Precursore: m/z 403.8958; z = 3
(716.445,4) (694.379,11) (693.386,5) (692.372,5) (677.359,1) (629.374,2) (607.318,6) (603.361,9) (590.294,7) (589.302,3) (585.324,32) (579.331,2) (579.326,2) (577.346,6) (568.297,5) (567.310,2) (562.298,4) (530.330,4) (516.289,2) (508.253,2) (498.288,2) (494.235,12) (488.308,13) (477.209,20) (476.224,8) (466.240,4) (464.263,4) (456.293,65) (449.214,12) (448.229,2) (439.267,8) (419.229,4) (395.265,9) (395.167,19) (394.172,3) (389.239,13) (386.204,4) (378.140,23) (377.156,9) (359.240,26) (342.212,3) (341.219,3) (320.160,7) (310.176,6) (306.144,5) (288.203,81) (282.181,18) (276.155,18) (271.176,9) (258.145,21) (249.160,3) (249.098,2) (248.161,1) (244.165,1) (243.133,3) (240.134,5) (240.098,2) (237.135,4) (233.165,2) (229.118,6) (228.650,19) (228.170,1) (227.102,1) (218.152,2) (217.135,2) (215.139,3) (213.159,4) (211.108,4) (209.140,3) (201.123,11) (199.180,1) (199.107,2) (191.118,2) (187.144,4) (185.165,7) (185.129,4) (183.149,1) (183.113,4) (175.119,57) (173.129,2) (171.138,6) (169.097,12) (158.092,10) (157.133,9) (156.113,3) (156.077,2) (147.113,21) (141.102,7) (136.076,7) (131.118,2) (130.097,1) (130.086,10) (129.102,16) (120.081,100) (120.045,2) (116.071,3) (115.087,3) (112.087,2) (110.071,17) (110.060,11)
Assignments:
110.07,immonium H
112.09,immonium R-NH3
120.08,immonium F
141.10,internal PA-CO
157.13,internal AI-CO
158.09,y1-NH3
169.10,internal PA
175.12,y1
185.13,internal AI
185.17,internal VL-CO
209.14,internal HV-CO
213.16,internal VL
228.65,y4^2
237.14,internal HV
240.10,b2-H2O
271.18,y2-NH3
282.18,internal PAI
288.20,y2
342.21,y3-NH3
359.24,y3
377.16,b3-H2O
378.14,b3-NH3
395.17,b3
439.27,y4-NH3
456.29,y4
466.24,a4
476.22,b4-H2O
477.21,b4-NH3
494.24,b4
579.33,a5
590.29,b5-NH3
603.36,y5
607.32,b5
716.45,y6
Call: QEHVLFPAIR
ID confidence: 50%
Other contenders: QEHVIFPALR (confidence 50%)
The sequence fits with Ile and with Leu.
Precursor neutral mass: 1208.666 Da

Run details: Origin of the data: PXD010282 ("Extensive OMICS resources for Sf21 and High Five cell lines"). Species listed for the study: Spodoptera frugiperda and Trichoplusia ni. The sample: strain: Sf21; material: cells; extract: tryptic peptides, high pH reversed-phase prefractionated; method: MaxQuant Andromeda peak list, HCD FTMS. Digestion was done with trypsin. Charge deconvolution was applied to those fragments whose charge was readable.